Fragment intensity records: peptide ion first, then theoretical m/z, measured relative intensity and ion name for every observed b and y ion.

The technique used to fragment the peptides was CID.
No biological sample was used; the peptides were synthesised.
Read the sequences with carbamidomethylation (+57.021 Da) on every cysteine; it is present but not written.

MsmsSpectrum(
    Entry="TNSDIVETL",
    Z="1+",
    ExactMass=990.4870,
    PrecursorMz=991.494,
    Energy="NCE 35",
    mzs=[303.130, 418.157, 461.261, 531.241, 630.309, 689.372, 759.352, 776.404, 860.400, 890.447],
    intensities=[4.0, 12.0, 6.0, 30.0, 56.0, 2.0, 67.0, 5.0, 100.0, 1.0],
    ann=["b3", "b4", "y4", "b5", "b6", "y6", "b7", "y7", "b8", "y8"]
)

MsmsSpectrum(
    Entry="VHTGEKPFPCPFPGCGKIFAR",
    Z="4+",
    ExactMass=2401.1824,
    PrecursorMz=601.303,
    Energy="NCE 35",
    mzs=[237.135, 338.182, 393.224, 417.538, 426.231, 448.735, 470.565, 502.916, 503.269, 506.309, 577.277, 584.290, 590.269, 625.803, 626.988, 634.404, 670.662, 689.010, 691.425, 699.337, 705.344, 722.692, 743.364, 747.864, 753.871, 768.379, 827.405, 875.931, 896.462, 939.979, 1005.530],
    intensities=[13.0, 2.0, 2.0, 1.0, 2.0, 1.0, 1.0, 11.0, 26.0, 6.0, 21.0, 3.0, 2.0, 23.0, 6.0, 2.0, 1.0, 30.0, 3.0, 2.0, 3.0, 100.0, 1.0, 2.0, 18.0, 1.0, 2.0, 11.0, 3.0, 2.0, 5.0],
    ann=["b2", "b3", "y3", "b11^3+", "y7^2+", "b8^2+", "y12^3+", "y13^3+", "y9^2+", "y4", "b10^2+", "y15^3+", "b16^3+", "b11^2+", "y16^3+", "y5", "b18^3+", "y18^3+", "y6", "b12^2+", "y12^2+", "y19^3+", "b20^3+", "b13^2+", "y13^2+", "y20^3+", "y14^2+", "y15^2+", "b8", "y16^2+", "y9"]
)

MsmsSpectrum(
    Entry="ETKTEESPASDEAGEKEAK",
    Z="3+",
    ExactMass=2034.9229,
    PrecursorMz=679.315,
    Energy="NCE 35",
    mzs=[218.150, 238.147, 331.179, 366.698, 431.219, 460.240, 475.287, 532.249, 567.767, 589.283, 604.330, 616.294, 652.778, 659.810, 661.352, 718.325, 724.331, 732.389, 781.329, 788.852, 805.357, 839.376, 845.376, 861.431, 902.410, 903.424, 909.897, 945.416, 976.458, 1063.490, 1175.506, 1231.580],
    intensities=[27.9, 4.7, 2.3, 20.9, 25.6, 2.3, 16.3, 30.2, 2.3, 4.7, 11.6, 48.8, 18.6, 27.9, 60.5, 4.7, 39.5, 27.9, 9.3, 34.9, 4.7, 100.0, 9.3, 9.3, 69.8, 16.3, 76.8, 7.0, 7.0, 4.7, 4.7, 4.7],
    ann=["y2", "y4^2+", "y6^2+", "y7^2+", "y8^2+", "b4", "y4", "y10^2+", "y11^2+", "b5", "y5", "y12^2+", "b12^2+", "y13^2+", "y6", "b6", "y14^2+", "y7", "b15^2+", "y15^2+", "b7", "y16^2+", "b16^2+", "y8", "b8", "y17^2+", "b17^2+", "b18^2+", "y9", "y10", "b11", "y12"]
)

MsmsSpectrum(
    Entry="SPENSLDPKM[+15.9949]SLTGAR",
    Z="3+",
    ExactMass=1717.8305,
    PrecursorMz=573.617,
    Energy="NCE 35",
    mzs=[404.225, 488.766, 546.279, 604.341, 646.337, 703.359, 743.321, 751.377, 767.880],
    intensities=[2.0, 100.0, 2.0, 2.0, 2.0, 3.0, 34.0, 3.0, 4.0],
    ann=["y4", "y9^2+", "y10^2+", "y6", "y12^2+", "y13^2+", "b7", "y7", "y14^2+"]
)

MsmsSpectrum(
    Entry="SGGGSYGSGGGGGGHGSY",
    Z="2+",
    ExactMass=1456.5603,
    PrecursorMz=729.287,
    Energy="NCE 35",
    mzs=[259.104, 269.113, 326.135, 346.136, 403.165, 446.681, 463.194, 475.192, 509.199, 520.215, 556.723, 566.221, 577.237, 595.234, 600.239, 628.750, 634.258, 638.750, 653.253, 657.261, 685.771, 691.279, 710.274, 748.301, 767.295, 805.322, 824.317, 881.338, 892.354, 938.360, 949.376, 995.381, 1112.439, 1132.440, 1189.462, 1199.471, 1256.493, 1313.514],
    intensities=[3.0, 1.0, 2.0, 3.0, 1.0, 7.0, 9.0, 2.0, 8.0, 7.0, 3.0, 10.0, 14.0, 6.0, 10.0, 17.0, 17.0, 38.0, 6.0, 46.0, 3.0, 21.0, 5.0, 40.0, 3.0, 58.0, 3.0, 3.0, 94.0, 2.0, 100.0, 1.0, 33.0, 8.0, 3.0, 12.0, 2.0, 1.0],
    ann=["b4", "y2", "y3", "b5", "y10^2+", "y11^2+", "y4", "y12^2+", "b6", "y5", "y13^2+", "b7", "y6", "b16^2+", "y14^2+", "y15^2+", "y7", "b17^2+", "b8", "y16^2+", "y17^2+", "y8", "b9", "y9", "b10", "y10", "b11", "b12", "y11", "b13", "y12", "b14", "y13", "b15", "b16", "y14", "y15", "y16"]
)

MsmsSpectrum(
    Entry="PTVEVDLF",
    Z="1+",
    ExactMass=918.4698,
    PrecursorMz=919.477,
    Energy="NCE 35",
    mzs=[298.176, 427.219, 526.287, 622.308, 641.314, 721.377, 754.398],
    intensities=[2.0, 22.0, 34.0, 5.0, 62.0, 4.0, 100.0],
    ann=["b3", "b4", "b5", "y5", "b6", "y6", "b7"]
)

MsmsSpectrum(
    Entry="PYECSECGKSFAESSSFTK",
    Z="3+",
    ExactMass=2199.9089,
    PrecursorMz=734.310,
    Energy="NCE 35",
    mzs=[248.160, 261.123, 390.166, 395.229, 482.261, 545.756, 550.197, 556.213, 569.293, 599.729, 609.804, 637.229, 638.314, 656.325, 673.263, 708.782, 718.330, 766.271, 773.303, 782.851, 785.368, 816.819, 826.367, 856.405, 860.335, 906.382, 926.302, 970.904, 983.323, 1003.473, 1027.909, 1052.435, 1090.505, 1111.418, 1275.622],
    intensities=[1.0, 6.0, 7.0, 2.0, 2.0, 1.0, 6.0, 1.0, 4.0, 5.0, 2.0, 2.0, 6.0, 14.0, 4.0, 3.0, 16.0, 6.0, 4.0, 5.0, 16.0, 3.0, 16.0, 21.0, 2.0, 39.0, 6.0, 100.0, 4.0, 11.0, 3.0, 44.0, 16.0, 5.0, 1.0],
    ann=["y2", "b2", "b3", "y3", "y4", "y10^2+", "b4", "b9^2+", "y5", "b10^2+", "y11^2+", "b5", "y12^2+", "y6", "b11^2+", "b12^2+", "y13^2+", "b6", "b13^2+", "y14^2+", "y7", "b14^2+", "y15^2+", "y8", "b15^2+", "y16^2+", "b7", "y17^2+", "b8", "y9", "b18^2+", "y18^2+", "y10", "b9", "y12"]
)

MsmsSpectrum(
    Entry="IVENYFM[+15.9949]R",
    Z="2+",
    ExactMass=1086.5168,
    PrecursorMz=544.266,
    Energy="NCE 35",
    mzs=[175.119, 213.160, 322.154, 342.202, 438.189, 456.245, 469.223, 487.724, 619.309, 632.286, 746.329, 766.377, 875.372, 913.412, 974.440],
    intensities=[14.0, 30.0, 9.0, 10.0, 19.0, 15.0, 34.0, 12.0, 11.0, 35.0, 35.0, 2.0, 100.0, 14.0, 5.0],
    ann=["y1", "b2", "y2", "b3", "y6^2+", "b4", "y3", "y7^2+", "b5", "y4", "y5", "b6", "y6", "b7", "y7"]
)

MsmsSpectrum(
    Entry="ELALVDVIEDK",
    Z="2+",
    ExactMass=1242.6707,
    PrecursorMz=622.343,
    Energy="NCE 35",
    mzs=[243.134, 314.171, 391.182, 409.219, 427.255, 465.761, 501.279, 504.266, 526.324, 557.821, 603.335, 641.350, 718.362, 740.419, 817.430, 930.514, 982.546, 1001.551, 1097.573, 1114.635],
    intensities=[8.0, 10.0, 1.0, 40.0, 12.0, 3.0, 8.0, 28.0, 35.0, 56.0, 21.0, 8.0, 100.0, 14.0, 75.0, 24.0, 3.0, 26.0, 1.0, 2.0],
    ann=["b2", "b3", "y3", "y7^2+", "b4", "y8^2+", "y9^2+", "y4", "b5", "y10^2+", "y5", "b6", "y6", "b7", "y7", "y8", "b9", "y9", "b10", "y10"]
)